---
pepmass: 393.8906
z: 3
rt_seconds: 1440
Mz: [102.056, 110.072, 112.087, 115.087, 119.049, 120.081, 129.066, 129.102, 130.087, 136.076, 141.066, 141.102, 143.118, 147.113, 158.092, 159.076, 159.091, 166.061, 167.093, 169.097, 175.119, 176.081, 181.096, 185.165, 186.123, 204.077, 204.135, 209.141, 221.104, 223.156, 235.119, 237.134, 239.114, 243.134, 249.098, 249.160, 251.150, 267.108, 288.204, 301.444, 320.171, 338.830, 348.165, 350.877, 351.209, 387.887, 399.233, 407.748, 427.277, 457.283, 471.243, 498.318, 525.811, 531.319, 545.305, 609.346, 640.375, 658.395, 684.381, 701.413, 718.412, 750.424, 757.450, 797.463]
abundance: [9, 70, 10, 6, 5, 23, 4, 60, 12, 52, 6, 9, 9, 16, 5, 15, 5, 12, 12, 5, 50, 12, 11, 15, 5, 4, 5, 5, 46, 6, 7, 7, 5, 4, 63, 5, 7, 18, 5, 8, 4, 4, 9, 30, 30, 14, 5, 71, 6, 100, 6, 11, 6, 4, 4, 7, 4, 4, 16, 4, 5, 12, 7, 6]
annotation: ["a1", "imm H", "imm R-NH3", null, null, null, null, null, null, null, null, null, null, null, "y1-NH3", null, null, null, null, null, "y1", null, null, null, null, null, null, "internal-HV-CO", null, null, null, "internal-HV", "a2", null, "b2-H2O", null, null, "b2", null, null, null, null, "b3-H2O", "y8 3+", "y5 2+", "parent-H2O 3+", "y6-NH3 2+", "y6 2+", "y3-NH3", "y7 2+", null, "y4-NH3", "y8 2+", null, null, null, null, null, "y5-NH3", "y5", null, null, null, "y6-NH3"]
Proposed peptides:
- EHVIE(+57.02)ALRR (confidence 0.75)
Neutral mass: 1178.650 Da

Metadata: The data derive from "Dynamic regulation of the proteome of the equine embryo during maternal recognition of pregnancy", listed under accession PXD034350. The sample under study is from Equus caballus. The sample: material: embryo (conceptus). Enzyme used for proteolysis: trypsin. Run on Q Exactive HF, fragmented with HCD.